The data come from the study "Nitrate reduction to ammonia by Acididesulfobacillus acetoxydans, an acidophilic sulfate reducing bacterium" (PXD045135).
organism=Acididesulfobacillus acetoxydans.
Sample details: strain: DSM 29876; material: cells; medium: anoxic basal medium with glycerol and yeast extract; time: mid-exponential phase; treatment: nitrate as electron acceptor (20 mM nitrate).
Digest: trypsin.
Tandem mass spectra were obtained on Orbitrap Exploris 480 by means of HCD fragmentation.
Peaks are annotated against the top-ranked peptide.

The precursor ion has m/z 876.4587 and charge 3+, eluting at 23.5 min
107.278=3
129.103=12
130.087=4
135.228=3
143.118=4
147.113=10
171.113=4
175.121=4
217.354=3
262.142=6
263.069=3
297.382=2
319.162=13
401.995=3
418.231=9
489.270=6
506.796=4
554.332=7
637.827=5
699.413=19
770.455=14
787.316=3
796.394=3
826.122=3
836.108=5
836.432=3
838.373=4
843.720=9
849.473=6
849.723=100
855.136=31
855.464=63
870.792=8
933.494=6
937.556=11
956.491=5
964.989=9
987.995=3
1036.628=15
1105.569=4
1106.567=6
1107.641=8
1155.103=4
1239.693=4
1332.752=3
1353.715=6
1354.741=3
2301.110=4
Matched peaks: 147.113 y1; 262.142 y2; 319.162 y3; 418.231 y4; 489.270 y5; 699.413 y7; 770.455 y8; 506.796 y10++; 637.827 y12++; 171.113 b2; 937.556 b9; 1036.628 b10; 1107.641 b11; 554.332 b11++; 1353.715 b13; 964.989 b18++; 1105.569 b21++; 1155.103 b22++; 129.103 y1-H2O; 130.087 y1-NH3; 143.118 a2; 870.792 p-NH3+++
Candidate: GIVVREPSVVAMDM(ox)DNKAPLAVGDK [almost certain]
Calculated mass: 2626.3459 Da
Cleavages seen: 13 of 24
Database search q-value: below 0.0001
Protein: Cell shape-determining protein MreB (mreB, A0A8S0W1K4)
Location: 24-48
Species: Acididesulfobacillus acetoxydans
Measured neutral mass: 2626.354 Da
Residues whose order the peaks leave open: G1-I2, V3-V9, M12-D13, M14-D15, N16-K17, P19-L20